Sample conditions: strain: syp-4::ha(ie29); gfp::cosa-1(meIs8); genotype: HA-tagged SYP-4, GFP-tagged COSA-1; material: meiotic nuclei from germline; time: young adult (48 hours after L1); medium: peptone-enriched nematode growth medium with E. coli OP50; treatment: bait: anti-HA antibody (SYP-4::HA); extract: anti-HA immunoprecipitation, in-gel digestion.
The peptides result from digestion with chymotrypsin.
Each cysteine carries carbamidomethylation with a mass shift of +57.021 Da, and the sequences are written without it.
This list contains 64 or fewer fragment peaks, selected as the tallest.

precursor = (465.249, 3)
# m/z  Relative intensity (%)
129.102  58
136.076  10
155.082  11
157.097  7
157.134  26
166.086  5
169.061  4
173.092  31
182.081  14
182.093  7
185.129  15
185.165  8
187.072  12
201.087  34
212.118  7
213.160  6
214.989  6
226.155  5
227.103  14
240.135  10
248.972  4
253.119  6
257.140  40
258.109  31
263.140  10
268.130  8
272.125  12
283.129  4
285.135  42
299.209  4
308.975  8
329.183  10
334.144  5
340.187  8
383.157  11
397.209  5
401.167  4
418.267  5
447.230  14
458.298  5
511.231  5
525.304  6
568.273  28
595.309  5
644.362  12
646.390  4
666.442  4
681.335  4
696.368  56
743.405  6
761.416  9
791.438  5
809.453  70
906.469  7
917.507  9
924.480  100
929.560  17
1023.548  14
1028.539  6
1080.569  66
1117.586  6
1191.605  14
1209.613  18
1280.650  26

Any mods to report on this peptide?
None to report.

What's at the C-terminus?
Residue: tyrosine (Y).

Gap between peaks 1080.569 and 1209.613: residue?
Gap of 129.044 observed, consistent with residue mass 129.043 for glutamate (E).

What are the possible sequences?
  IAEGVDIKRETY [very high]

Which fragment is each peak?
924.48 -> y7, 809.45 -> y6, 1080.57 -> y9, 129.10 -> GV-CO internal, 696.37 -> y5, 201.09 -> AE internal, 173.09 -> AE-CO internal, 258.11 -> AEG internal, 568.27 -> y4, 1280.65 -> y11, 157.13 -> a2, 1209.61 -> y10, 185.13 -> b2, 1023.55 -> y8, 1191.61 -> y10-H2O, 182.08 -> y1, 272.13 -> GVD internal, 187.07 -> EG internal, 136.08 -> Imm-Y, 157.10 -> GV internal, 906.47 -> y7-H2O, 791.44 -> y6-H2O, 283.13 -> y2, 169.06 -> EG-H2O internal, 401.17 -> EGVD internal

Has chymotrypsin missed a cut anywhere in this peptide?
Missed cleavages: none.

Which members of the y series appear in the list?
y1, y2, y4, y5, y6, y7, y8, y9, y10 and y11.